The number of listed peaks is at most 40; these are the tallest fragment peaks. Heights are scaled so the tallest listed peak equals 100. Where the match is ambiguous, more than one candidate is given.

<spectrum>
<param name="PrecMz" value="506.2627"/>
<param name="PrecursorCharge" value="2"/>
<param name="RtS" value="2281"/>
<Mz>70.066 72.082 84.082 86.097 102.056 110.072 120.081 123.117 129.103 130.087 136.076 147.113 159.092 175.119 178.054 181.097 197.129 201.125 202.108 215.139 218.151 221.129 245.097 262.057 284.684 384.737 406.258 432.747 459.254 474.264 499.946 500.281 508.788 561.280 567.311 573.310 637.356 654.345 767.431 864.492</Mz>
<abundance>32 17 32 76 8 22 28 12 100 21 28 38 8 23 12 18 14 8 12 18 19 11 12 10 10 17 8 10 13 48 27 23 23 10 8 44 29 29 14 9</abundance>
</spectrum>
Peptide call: M(ox)PLSTTFAK, 0.99
Modified residues: oxidation on M1
Formula: C45H74N10O14S
Monoisotopic mass: 1010.5107 Da
Error: +0.2 ppm
Intensity explained: 56%
Backbone bonds with an ion: 6 of 8
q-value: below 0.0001
Peak annotations:
70.066	imm P
84.082	imm K-NH3
86.097	imm L/I
120.081	imm F
129.103	y1-H2O
130.087	y1-NH3
147.113	y1
181.097	b2-CH4SO
201.125	y2-NH3
218.151	y2
245.097	b2
432.747	y8 2+
474.264	p-CH4SO 2+
567.311	y5
654.345	y6
767.431	y7
864.492	y8

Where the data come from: Digestion of the proteins employed trypsin. The instrument in this experiment was Q Exactive HF-X; ions were fragmented by HCD.